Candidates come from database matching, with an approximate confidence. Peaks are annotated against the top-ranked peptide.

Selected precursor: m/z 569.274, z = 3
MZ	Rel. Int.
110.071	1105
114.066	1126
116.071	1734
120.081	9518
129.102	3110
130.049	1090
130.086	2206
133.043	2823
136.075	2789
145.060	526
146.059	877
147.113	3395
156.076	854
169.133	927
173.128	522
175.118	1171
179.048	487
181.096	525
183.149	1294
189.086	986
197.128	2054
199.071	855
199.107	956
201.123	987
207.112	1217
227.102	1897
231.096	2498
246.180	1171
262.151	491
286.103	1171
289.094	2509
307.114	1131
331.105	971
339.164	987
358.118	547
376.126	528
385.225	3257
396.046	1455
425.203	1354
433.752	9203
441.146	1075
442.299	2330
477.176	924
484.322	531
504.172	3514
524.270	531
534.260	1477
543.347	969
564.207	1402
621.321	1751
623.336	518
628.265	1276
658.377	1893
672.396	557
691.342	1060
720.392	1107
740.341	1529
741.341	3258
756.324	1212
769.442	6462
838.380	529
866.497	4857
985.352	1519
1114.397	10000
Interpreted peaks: 147.113 -> y1+ +K, 246.180 -> y2+ +V, 173.128 -> y3++ +V, 442.299 -> y4+ +P, 543.347 -> y5+ +T, 672.396 -> y6+ +E, 769.442 -> y7+ +P, 385.225 -> y7++, 866.497 -> y8+ +P, 433.752 -> y8++, 189.086 -> b2+ +ST, 477.176 -> b4+ +C(+57.02)Q, 564.207 -> b5+ +S, 129.102 -> y1-H2O+, 130.086 -> y1-NH3+, 331.105 -> b3-H2O+, 358.118 -> internal C(+57.02)QS-H2O, 376.126 -> internal C(+57.02)QS, 425.203 -> internal PPET, 524.270 -> internal PETPV, 621.321 -> internal PPETPV, 623.336 -> internal PETPVV, 120.081 -> immonium F, 133.043 -> immonium C(cam)
Best candidate: STC(+57.02)QSFEPPETPVVK
Est. probability: 99%
Modifications: carbamidomethylation on C3
Chemical formula: C74H116N18O26S
Explained intensity: 49%
From protein: Macrophage colony-stimulating factor 1 (CSF1, P09603)
Protein positions: 256-270
Organism: Homo sapiens
Neutral mass: 1704.800 Da

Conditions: Sample from Homo sapiens. The peptide ions were fragmented by HCD.